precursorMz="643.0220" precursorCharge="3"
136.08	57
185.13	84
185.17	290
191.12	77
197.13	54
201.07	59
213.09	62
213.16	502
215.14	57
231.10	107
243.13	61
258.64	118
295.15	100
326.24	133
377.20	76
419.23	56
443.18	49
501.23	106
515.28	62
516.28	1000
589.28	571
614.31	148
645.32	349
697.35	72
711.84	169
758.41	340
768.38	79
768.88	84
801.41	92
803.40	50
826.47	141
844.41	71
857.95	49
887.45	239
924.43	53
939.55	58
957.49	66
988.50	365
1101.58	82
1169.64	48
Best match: LVLPTSSQITELEPSFR[Label:13C(6)15N(4)]
Confidence: very high, 99%
Monoisotopic mass: 1926.0338 Da
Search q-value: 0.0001
From protein: Tubulin-specific chaperone E (Tbce, A1Z6J5)
Residues: 194-210
Protein's organism: Drosophila melanogaster
Neutral mass: 1926.044 Da
Peak annotations: 185.13 -> y1, 185.17 -> a2, 197.13 -> internal IT-H2O, 213.09 -> internal TE-H2O, 213.16 -> b2, 215.14 -> internal IT, 231.10 -> internal TE, 243.13 -> internal EL, 258.64 -> y4++, 326.24 -> b3, 419.23 -> y3, 501.23 -> internal PTSSQ, 516.28 -> y4, 614.31 -> internal PTSSQI, 645.32 -> y5, 758.41 -> y6, 801.41 -> y14++, 826.47 -> b8, 857.95 -> y15++, 887.45 -> y7, 939.55 -> b9, 988.50 -> y8, 1101.58 -> y9, 1169.64 -> b11

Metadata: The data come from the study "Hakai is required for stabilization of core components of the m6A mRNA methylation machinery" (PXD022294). This one is from Drosophila melanogaster. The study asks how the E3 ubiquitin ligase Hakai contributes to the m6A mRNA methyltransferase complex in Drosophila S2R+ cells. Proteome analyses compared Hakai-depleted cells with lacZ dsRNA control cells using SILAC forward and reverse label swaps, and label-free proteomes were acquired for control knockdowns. Sample details: strain: S2R+; material: cells; silac mix: Hakai knockdown (heavy) vs lacZ control knockdown (light), forward. The digesting enzyme was trypsin. These are HCD spectra acquired on Q Exactive Plus.